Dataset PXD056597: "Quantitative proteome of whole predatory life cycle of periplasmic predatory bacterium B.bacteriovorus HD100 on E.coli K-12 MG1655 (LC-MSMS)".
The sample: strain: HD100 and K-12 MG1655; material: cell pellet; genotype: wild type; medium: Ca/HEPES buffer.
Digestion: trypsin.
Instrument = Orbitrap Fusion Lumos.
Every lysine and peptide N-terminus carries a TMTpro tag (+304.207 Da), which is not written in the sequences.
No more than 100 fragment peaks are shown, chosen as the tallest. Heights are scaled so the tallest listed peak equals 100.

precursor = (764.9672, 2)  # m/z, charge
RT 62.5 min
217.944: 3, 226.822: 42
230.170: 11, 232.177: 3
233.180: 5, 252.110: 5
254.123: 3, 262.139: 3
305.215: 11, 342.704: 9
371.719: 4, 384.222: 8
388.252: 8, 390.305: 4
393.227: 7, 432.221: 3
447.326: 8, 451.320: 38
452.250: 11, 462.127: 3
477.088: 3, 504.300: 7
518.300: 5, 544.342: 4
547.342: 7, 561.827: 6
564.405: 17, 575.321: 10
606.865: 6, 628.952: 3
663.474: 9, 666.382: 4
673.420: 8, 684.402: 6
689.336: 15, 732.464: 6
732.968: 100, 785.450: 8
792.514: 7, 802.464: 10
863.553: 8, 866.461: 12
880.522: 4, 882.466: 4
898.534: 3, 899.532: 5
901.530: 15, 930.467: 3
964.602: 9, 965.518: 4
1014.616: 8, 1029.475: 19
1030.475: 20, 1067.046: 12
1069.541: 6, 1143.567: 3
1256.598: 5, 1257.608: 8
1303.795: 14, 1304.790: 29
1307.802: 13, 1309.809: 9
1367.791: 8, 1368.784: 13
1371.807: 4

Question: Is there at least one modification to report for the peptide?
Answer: Yes, oxidation on M1.

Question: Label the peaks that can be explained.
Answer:
- y1, 451.320
- y2, 564.405
- y3, 663.474
- y4, 792.514
- y5, 863.553
- y6, 964.602
- b1, 452.250
- b3, 666.382
- b5, 866.461
- y4-NH3²⁺, 388.252
- b4-CH4SO, 673.420
- b5-CH4SO, 802.464
- b6-CH4SO, 901.530
- b7-CH4SO, 1014.616
- precursor-CH4SO²⁺, 732.968
- whole tag, 305.215

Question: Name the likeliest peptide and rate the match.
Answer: M(+15.99)ITAEVIK - 0.99

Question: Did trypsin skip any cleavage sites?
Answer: None were missed.

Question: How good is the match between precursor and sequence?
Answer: Calc. m/z 764.9668, error +0.5 ppm.

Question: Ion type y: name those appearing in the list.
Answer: y1, y2, y3, y4, y5 and y6.

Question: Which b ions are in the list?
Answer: b1, b3 and b5.